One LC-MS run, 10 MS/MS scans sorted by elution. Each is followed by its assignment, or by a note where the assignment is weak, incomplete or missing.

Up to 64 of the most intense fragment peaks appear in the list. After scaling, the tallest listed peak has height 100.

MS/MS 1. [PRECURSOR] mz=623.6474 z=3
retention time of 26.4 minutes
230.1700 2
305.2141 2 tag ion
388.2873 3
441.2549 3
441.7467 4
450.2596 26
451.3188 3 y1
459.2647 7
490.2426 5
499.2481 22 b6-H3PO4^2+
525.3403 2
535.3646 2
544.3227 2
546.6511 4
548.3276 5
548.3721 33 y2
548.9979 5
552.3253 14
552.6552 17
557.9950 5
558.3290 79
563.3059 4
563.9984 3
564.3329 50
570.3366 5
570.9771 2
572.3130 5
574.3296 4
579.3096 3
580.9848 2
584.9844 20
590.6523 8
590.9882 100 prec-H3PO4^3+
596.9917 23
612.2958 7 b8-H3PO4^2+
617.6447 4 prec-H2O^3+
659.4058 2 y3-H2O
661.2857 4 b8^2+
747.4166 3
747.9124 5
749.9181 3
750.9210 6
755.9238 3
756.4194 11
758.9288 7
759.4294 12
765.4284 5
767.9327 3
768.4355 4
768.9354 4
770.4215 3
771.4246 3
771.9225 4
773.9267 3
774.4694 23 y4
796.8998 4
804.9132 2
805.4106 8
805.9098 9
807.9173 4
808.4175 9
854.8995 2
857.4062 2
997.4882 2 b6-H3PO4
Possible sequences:
1. [+304.2071]-RGSRS[+79.9663]S[+79.9663]PEPK[+304.2071] (weak, 50%)
2. [+304.2071]-RGS[+79.9663]RSS[+79.9663]PEPK[+304.2071] (very weak, 35%)
3. [+304.2071]-RGS[+79.9663]RS[+79.9663]SPEPK[+304.2071] (very weak, 5%)
Too few site-determining ions to place the modification firmly.
From protein: Serine/arginine repetitive matrix protein 2 (SRRM2, Q9UQ35) | Protein's organism: Homo sapiens | Observed mass: 1867.920 Da

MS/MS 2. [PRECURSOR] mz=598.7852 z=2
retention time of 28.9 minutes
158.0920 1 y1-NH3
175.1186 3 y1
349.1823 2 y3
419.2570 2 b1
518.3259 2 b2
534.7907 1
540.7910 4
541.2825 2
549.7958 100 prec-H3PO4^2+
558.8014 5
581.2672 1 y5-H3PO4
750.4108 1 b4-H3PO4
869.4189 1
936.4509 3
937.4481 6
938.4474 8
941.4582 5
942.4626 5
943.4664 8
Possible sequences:
1. [+304.2071]-NVYS[+79.9663]SSR (strong, 95%)
Modifications: a TMTpro tag on the N-terminus and phosphorylation on S4 | Explained intensity: 69% | From protein: Serine/arginine-rich splicing factor 10 (SRSF10, O75494) | Protein's organism: Homo sapiens | Observed mass: 1195.556 Da | Stretches of unproven order: Y3-S4

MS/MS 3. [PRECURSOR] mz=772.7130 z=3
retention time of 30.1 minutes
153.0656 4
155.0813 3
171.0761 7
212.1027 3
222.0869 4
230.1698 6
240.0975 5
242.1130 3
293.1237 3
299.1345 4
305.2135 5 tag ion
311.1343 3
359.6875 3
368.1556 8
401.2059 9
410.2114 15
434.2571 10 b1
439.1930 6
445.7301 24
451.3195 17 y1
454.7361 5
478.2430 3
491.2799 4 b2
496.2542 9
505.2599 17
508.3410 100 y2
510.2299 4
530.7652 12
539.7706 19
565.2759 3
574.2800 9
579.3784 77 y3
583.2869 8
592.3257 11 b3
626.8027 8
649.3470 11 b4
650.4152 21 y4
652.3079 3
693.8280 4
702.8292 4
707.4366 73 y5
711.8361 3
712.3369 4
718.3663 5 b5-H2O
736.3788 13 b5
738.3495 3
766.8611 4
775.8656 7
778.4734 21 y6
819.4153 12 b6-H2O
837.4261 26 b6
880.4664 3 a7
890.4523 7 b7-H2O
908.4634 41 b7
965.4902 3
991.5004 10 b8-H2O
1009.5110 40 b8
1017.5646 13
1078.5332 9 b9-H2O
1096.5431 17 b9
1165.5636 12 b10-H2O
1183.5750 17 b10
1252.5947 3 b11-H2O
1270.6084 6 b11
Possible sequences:
1. [+304.2071]-EGTGSTATSSSS[+79.9663]TAGAAGK[+304.2071] (weak, 45%)
2. [+304.2071]-EGTGSTATSSS[+79.9663]STAGAAGK[+304.2071] (very weak, 20%)
3. [+304.2071]-EGTGSTATSSSST[+79.9663]AGAAGK[+304.2071] (very weak, 15%)
4. [+304.2071]-EGTGSTATSS[+79.9663]SSTAGAAGK[+304.2071] (very weak, 10%)
Too few site-determining ions to place the modification firmly.
From protein: Eukaryotic translation initiation factor 3 subunit H (EIF3H, O15372) | Protein's organism: Homo sapiens | Observed mass: 2315.117 Da

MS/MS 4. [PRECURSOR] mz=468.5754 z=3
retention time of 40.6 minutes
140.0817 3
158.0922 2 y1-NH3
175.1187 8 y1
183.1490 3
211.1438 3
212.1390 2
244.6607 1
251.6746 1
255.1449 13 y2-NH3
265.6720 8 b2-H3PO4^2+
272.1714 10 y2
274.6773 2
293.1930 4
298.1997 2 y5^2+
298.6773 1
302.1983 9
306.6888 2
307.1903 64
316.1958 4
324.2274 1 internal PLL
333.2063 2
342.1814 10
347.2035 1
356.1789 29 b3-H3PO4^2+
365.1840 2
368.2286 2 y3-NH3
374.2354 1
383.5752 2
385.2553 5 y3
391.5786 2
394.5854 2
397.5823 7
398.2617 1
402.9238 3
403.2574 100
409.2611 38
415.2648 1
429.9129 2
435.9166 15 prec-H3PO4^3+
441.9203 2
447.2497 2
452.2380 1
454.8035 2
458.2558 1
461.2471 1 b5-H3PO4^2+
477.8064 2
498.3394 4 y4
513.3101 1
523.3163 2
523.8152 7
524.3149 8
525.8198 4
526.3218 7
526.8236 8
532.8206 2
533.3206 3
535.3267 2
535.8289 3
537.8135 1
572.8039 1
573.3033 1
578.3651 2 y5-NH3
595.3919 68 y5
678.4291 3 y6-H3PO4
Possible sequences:
1. [+304.2071]-S[+79.9663]RT[+79.9663]PLLPR (very strong, 99%)
Modifications: a TMTpro tag on the N-terminus, phosphorylation on S1 and phosphorylation on T3 | Explained intensity: 34% | From protein: Serine/arginine repetitive matrix protein 2 (SRRM2, Q9UQ35) | Protein's organism: Homo sapiens | Observed mass: 1402.704 Da | Stretches of unproven order: S1-T3

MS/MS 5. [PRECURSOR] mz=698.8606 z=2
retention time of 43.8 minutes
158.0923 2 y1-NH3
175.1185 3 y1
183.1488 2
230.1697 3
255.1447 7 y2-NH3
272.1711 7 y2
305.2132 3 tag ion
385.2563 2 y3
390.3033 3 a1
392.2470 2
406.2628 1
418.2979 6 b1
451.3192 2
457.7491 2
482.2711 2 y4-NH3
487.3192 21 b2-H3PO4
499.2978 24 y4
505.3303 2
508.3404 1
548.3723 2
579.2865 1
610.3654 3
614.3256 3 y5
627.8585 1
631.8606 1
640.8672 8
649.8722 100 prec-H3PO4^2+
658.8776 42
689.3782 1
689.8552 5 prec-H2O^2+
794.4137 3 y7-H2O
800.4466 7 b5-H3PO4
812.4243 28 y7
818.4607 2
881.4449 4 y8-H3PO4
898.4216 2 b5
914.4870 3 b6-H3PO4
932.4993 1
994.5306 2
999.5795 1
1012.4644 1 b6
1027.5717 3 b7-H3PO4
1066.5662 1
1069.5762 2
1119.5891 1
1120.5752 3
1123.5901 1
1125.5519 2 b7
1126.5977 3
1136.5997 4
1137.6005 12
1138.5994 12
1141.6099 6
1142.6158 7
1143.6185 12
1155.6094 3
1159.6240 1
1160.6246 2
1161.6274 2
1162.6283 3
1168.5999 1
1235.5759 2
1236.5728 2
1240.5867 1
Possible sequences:
1. [+304.2071]-LS[+79.9663]PTDNLPR (very strong, 98%)
Modifications: a TMTpro tag on the N-terminus and phosphorylation on S2 | Explained intensity: 60% | From protein: 2',3'-cyclic-nucleotide 3'-phosphodiesterase (CNP, P09543) | Protein's organism: Homo sapiens | Observed mass: 1395.707 Da | Stretches of unproven order: P3-T4

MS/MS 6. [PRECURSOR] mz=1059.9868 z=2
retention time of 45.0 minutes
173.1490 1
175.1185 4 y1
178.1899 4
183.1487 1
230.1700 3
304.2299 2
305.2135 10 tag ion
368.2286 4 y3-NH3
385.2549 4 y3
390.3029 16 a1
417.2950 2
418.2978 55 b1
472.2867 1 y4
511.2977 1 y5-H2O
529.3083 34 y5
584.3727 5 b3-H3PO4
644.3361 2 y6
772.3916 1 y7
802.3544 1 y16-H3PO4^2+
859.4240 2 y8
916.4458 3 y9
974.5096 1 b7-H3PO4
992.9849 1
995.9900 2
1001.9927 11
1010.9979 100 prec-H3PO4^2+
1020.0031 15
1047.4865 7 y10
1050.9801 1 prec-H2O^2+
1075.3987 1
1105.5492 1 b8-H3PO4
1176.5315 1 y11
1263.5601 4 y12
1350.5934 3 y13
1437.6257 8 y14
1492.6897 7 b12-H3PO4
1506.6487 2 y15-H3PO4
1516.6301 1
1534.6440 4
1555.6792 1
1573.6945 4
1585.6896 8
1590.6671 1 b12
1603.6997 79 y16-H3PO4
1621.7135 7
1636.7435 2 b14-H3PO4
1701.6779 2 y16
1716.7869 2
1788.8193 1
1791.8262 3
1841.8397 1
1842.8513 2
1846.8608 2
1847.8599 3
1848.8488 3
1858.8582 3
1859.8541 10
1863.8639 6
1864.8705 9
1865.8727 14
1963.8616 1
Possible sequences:
1. [+304.2071]-LPS[+79.9663]SSSEMGSQDGSPLR (very strong, 98%)
Modifications: a TMTpro tag on the N-terminus and phosphorylation on S3 | Explained intensity: 74% | From protein: Glutathione hydrolase 7 (GGT7, Q9UJ14) | Protein's organism: Homo sapiens | Observed mass: 2117.959 Da | Stretches of unproven order: P2-S3, P15-L16

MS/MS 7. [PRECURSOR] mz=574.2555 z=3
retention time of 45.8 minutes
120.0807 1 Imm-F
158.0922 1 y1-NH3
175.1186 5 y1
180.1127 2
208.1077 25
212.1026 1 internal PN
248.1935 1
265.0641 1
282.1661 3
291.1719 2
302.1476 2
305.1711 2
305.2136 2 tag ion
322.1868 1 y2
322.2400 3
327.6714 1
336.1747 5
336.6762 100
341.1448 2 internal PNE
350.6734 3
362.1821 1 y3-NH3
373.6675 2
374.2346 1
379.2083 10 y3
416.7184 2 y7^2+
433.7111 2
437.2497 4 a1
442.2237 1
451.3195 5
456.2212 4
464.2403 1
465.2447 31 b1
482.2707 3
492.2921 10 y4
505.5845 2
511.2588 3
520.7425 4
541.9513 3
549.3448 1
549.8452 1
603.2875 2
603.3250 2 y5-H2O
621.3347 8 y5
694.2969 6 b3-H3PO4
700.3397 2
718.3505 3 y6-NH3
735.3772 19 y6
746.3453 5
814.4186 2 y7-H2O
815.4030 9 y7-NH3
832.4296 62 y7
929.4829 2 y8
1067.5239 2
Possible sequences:
1. [+304.2071]-C[+57.0215]C[+57.0215]S[+79.9663]PPNELGFR (very strong, 99%)
Modifications: a TMTpro tag on the N-terminus, carbamidomethylation on C1, carbamidomethylation on C2 and phosphorylation on S3 | Explained intensity: 49% | From protein: Histone-lysine N-methyltransferase SETD2 (SETD2, Q9BYW2) | Protein's organism: Homo sapiens | Observed mass: 1719.745 Da | Stretches of unproven order: C2-S3

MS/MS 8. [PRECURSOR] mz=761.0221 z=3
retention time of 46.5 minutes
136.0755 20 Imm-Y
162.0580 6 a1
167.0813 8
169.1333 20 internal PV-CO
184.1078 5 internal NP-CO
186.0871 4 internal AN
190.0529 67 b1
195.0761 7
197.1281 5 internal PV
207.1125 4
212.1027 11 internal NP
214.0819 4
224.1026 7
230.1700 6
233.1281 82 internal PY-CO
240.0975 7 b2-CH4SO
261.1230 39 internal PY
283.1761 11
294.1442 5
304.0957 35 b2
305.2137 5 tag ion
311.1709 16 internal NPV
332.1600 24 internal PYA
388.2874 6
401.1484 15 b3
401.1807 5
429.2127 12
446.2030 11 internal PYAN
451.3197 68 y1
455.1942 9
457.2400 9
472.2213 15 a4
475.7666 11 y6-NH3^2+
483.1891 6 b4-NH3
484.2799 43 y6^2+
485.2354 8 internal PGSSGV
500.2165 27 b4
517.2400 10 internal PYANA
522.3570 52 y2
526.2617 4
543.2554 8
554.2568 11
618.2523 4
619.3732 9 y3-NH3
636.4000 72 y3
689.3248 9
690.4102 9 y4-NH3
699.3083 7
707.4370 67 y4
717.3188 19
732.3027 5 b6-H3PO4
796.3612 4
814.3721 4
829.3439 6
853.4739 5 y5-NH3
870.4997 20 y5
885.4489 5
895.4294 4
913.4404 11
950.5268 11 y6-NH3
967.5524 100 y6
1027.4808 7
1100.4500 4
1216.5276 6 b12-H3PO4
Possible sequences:
1. [+42.0106]-M[+15.9949]NPVYS[+79.9663]PGSSGVPYANAK[+304.2071] (moderate, 80%)
2. [+42.0106]-M[+15.9949]NPVYSPGS[+79.9663]SGVPYANAK[+304.2071] (very weak, 10%)
3. [+42.0106]-M[+15.9949]NPVYSPGSS[+79.9663]GVPYANAK[+304.2071] (very weak, 10%)
Too few site-determining ions to place the modification firmly.
From protein: Myelin-associated neurite-outgrowth inhibitor (FAM168B, A1KXE4) | Protein's organism: Homo sapiens | Observed mass: 2280.044 Da

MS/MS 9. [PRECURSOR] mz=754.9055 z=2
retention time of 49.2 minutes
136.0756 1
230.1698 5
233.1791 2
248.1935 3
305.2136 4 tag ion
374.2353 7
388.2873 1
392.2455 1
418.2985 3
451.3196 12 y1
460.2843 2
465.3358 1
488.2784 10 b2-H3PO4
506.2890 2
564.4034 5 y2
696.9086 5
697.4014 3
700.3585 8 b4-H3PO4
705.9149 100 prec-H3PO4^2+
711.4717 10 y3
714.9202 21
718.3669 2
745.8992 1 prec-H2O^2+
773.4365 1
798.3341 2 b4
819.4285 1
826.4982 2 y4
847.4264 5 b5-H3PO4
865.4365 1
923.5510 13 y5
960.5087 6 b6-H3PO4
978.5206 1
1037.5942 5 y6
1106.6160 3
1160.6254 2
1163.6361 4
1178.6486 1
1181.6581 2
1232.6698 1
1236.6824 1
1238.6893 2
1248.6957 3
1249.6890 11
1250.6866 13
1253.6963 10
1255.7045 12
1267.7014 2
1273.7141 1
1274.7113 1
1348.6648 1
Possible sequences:
1. [+304.2071]-S[+79.9663]NPDFLK[+304.2071] (very strong, 99%)
Modifications: a TMTpro tag on the N-terminus, phosphorylation on S1 and a TMTpro tag on K7 | Explained intensity: 58% | From protein: Myosin phosphatase Rho-interacting protein (MPRIP, Q6WCQ1) | Protein's organism: Homo sapiens | Observed mass: 1507.796 Da | Stretches of unproven order: none

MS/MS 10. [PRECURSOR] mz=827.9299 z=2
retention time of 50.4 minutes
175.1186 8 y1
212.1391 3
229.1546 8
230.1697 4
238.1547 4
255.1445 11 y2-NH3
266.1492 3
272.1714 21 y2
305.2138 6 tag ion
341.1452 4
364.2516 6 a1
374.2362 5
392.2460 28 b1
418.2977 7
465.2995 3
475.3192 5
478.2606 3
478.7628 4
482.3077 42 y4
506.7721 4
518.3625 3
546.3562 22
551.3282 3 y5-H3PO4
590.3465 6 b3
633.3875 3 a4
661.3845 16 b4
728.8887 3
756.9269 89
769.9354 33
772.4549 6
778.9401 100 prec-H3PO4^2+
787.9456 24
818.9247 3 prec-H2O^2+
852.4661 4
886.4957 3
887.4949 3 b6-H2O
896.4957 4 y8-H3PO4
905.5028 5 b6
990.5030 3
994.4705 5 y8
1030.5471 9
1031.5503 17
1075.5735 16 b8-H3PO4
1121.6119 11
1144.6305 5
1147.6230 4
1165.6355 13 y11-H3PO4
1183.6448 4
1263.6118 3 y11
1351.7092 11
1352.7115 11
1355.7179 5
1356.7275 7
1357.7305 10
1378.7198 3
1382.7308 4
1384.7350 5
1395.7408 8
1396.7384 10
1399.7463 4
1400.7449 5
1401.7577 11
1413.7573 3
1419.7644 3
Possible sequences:
1. [+304.2071]-SPTAPFTS[+79.9663]PLPR (very strong, 98%)
Modifications: a TMTpro tag on the N-terminus and phosphorylation on S8 | Explained intensity: 43% | From protein: Peroxisomal membrane protein 11C (PEX11G, Q96HA9) | Protein's organism: Homo sapiens | Observed mass: 1653.845 Da | Stretches of unproven order: P2-T3, P5-F6, T7-S8, P9-L10

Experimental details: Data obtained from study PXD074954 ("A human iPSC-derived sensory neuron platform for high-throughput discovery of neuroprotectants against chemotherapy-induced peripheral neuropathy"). Taxon: Homo sapiens. The study builds a human iPSC-derived sensory neuron model of paclitaxel-induced axon degeneration and screens kinase inhibitors for neuroprotection, identifying STE20 kinases (MAP4K4, MINK1, TNIK) as targets. This dataset holds the 24 high-pH reversed-phase fractions of one TMTpro 18plex phosphoproteome multiplex, in which the compared conditions are mixed within each run. SDS lysis, reduction/alkylation, methanol/chloroform precipitation, Lys-C/trypsin digestion, Fe-NTA phosphopeptide enrichment, TMTpro 18plex labelling, high-pH reversed-phase fractionation into 24 fractions, LC-MS/MS on Orbitrap Ascend. Experimental condition: run type: fraction series; extract: Fe-NTA phosphopeptide enrichment; fraction: 23. Cleavage enzyme: trypsin. Data were collected with HCD fragmentation on Orbitrap Ascend.